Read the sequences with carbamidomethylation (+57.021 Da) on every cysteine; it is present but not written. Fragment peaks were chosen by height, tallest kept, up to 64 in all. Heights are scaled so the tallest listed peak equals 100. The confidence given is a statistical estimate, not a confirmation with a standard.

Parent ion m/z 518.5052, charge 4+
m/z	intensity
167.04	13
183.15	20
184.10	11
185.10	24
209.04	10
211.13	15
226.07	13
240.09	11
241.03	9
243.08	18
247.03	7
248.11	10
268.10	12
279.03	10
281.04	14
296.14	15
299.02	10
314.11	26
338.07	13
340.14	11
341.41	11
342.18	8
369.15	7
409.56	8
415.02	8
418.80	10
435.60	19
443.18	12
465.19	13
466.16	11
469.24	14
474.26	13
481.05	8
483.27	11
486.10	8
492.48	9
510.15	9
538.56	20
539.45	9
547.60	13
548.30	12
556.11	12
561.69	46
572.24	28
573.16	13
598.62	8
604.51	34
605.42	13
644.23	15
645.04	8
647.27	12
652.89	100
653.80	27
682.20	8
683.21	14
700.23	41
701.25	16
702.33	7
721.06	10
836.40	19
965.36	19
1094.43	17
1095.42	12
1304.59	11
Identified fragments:
167.04 y(1)-H2O+
185.10 y(1)+
226.07 b(2)-NH3+
243.08 b(2)+
296.14 y(2)-H2O+
314.11 y(2)+
418.80 y(6)++
443.18 y(3)+
481.05 y(11)+++
547.60 y(8)++
572.24 y(4)+
573.16 y(4)+ iso1
604.51 y(9)++
652.89 y(10)++
683.21 y(5)-NH3+
700.23 y(5)+
701.25 y(5)+ iso1
721.06 y(11)++
836.40 y(6)+
965.36 y(7)+
1094.43 y(8)+
1095.42 y(8)+ iso1
1304.59 y(10)+
First choice: NQEQMK(+8)PLEEK(+8)QEEER(+10)
ID confidence: 0.99
Molecular formula: C65[13C]18H137N17[15N]8O33S | Calculated monoisotopic mass: 2069.9898 Da | Intensity explained: 49% | Protein: 26S proteasome regulatory subunit 4 (PSMC1, P62191) | Measured neutral mass: 2069.992 Da

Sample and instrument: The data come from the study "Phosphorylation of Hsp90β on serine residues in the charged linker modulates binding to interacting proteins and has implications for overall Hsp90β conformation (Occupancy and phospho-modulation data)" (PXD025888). Source organism: Homo sapiens. The data come from Orbitrap Fusion. The fragment scans are low resolution (about ±0.5 m/z).